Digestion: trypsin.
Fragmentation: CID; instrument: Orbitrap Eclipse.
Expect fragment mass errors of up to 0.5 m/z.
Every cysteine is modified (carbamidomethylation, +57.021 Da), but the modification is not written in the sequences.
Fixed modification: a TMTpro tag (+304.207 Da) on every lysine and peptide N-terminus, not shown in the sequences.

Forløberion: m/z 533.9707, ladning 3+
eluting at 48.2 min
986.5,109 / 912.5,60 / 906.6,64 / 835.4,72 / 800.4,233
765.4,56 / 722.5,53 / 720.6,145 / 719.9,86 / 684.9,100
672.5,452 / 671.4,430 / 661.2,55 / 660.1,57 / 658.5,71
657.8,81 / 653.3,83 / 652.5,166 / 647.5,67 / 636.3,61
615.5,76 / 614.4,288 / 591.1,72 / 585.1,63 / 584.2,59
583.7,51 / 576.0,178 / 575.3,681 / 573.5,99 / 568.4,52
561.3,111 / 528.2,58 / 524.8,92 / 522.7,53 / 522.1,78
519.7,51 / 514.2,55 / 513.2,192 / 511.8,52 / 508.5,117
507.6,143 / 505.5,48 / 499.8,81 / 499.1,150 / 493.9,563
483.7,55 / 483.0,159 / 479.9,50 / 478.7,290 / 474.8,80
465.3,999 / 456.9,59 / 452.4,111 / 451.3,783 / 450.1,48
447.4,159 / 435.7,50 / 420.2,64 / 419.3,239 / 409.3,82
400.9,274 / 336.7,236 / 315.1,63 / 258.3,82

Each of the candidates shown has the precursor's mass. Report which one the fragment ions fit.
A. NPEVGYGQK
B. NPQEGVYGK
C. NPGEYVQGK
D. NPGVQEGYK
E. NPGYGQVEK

D
b and y ions matched to peaks: 5 for A, 6 for B, 8 for C, 11 for D and 5 for E.

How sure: 99%
Peak assignments:
451.3  y1
614.4  y2
671.4  y3
419.3  b1
573.5  b3
672.5  b4
336.7  b4^2
986.5  b7
493.9  b7^2
575.3  b8^2
912.5  b6-NH3
400.9  y4^2 or b5^2
800.4  y4 or b5
420.2  b1 isotope
452.4  y1 isotope
615.5  y2 isotope